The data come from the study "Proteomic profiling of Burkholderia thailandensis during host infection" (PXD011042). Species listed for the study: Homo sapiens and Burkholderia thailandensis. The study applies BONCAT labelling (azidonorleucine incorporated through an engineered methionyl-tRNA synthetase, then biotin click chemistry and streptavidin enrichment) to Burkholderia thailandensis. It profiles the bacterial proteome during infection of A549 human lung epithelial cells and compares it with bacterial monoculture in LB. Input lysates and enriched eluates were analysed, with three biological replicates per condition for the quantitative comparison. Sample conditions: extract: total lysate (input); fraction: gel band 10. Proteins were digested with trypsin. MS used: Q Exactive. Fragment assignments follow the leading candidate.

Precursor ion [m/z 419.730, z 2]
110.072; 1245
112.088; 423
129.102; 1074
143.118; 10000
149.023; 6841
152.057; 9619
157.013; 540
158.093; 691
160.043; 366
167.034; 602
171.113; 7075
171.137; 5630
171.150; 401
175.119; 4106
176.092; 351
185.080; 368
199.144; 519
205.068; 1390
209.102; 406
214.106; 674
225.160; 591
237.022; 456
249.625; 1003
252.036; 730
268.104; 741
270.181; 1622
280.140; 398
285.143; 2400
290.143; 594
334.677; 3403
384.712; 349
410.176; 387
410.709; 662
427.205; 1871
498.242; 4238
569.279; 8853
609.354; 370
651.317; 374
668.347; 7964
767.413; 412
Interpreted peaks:
110.072  H immonium
112.088  R-NH3 immonium
143.118  a2
158.093  y1-NH3
171.113  b2
171.150  internal-VV-CO
175.119  y1
199.144  internal-VV
209.102  internal-AH
249.625  y4^2+
270.181  b3
280.140  internal-AAH
285.143  y5^2+
290.143  y2
334.677  y6^2+
410.176  y3-NH3
427.205  y3
498.242  y4
569.279  y5
651.317  y6-NH3
668.347  y6
767.413  y7
Potential peptides: {"AVVAAHDR": "99%"}
Modified residues: none
Elemental formula: C35H59N13O11
Calculated mass: 837.4457 Da
Share of listed intensity explained: 65%
Protein match: Copper resistance protein, putative (BTH_I0796, Q2T0E7)
Residues: 86-93
Protein's organism: Burkholderia thailandensis